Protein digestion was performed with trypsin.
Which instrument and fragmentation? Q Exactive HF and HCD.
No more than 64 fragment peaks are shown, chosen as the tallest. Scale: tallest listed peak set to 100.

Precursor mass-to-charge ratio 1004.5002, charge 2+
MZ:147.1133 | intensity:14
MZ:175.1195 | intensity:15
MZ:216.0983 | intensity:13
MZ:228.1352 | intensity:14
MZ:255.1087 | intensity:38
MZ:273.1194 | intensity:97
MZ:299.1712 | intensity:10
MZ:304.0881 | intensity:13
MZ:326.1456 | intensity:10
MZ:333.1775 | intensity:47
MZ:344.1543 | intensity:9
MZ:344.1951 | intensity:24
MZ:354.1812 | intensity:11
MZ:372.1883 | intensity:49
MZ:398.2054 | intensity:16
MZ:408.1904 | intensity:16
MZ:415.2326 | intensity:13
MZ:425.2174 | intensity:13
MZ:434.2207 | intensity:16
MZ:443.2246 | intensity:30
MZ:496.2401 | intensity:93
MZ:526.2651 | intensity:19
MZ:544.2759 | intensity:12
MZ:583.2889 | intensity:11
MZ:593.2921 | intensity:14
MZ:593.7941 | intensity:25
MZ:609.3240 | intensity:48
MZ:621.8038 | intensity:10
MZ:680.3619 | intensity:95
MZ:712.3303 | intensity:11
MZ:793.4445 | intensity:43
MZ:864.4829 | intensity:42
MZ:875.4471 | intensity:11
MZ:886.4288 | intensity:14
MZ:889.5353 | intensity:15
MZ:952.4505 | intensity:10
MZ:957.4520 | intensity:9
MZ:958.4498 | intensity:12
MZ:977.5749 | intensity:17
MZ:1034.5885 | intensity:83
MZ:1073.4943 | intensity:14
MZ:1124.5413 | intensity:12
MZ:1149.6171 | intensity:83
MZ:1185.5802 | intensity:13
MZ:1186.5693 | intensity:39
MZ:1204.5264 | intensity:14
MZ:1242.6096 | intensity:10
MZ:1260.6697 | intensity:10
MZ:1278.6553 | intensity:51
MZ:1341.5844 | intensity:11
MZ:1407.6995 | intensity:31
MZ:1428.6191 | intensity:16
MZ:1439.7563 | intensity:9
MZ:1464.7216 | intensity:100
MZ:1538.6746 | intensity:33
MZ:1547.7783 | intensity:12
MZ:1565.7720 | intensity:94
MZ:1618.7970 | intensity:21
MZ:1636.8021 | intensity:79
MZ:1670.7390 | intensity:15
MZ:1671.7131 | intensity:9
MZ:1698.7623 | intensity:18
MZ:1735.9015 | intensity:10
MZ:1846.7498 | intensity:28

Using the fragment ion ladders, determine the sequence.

The precursor at m/z 1004.5002 with charge 2+ has a neutral mass of 2006.986 Da.

y fragments, read from the C-terminus, starting with one water and one proton (19.018):
y1 147.1133: +128.0955 = K
y(n) 333.1775: +186.0642 = a gap consistent with W, or A + D, or E + G
y(n) 496.2401: +163.0626 = Y
y(n) 609.3240: +113.0839 = L/I
y(n) 680.3619: +71.0379 = A
y(n) 793.4445: +113.0826 = L/I
y(n) 864.4829: +71.0384 = A
y(n) 977.5749: +113.0920 = L/I
y(n) 1034.5885: +57.0136 = G
y(n) 1149.6171: +115.0286 = a mass that would fit D
y(n) 1278.6553: +129.0382 = E
y(n) 1407.6995: +129.0442 = E
y(n) 1464.7216: +57.0221 = G
y(n) 1565.7720: +101.0504 = T
y(n) 1636.8021: +71.0301 = A
Last y ion to MH+: 371.19 = an unresolved gap

Here is the b series, read from the N-terminus and starting from a proton (1.007):
b(n) 273.1194: +272.1121 = an unresolved gap
b(n) 372.1883: +99.0689 = V
b(n) 443.2246: +71.0363 = A
b(n) 544.2759: +101.0513 = T

Partial sequence: [gap 272.1121]VATGEE[gap 115.0286]GLALALY[gap 186.0642]K. L = Leu or Ile.

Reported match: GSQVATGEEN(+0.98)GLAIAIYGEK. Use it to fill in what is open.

272.1121 = GSQ (calculated 272.112)
115.0286 = N(+0.98) (calculated 115.027)
186.0642 = GE (calculated 186.064)
Peptide mass: 2006.980 Da (calculated).

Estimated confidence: 99%
Marked peaks:
y14 1464.7216
b3 273.1194
y6 680.3619
y15 1565.7720
y4 496.2401
y11 1149.6171
y10 1034.5885
y16 1636.8021
y12 1278.6553
b4 372.1883
y5 609.3240
y3 333.1775
y7 793.4445
y8 864.4829
b3-H2O 255.1087
y13 1407.6995
b5 443.2246
a4 344.1951
y16-H2O 1618.7970
b6-H2O 526.2651
y9 977.5749
y1 147.1133
internal QV 228.1352
a5 415.2326
b5-H2O 425.2174
internal SQ 216.0983
b6 544.2759
b4-H2O 354.1812
b7-H2O 583.2889
b8-H2O 712.3303
internal QVA 299.1712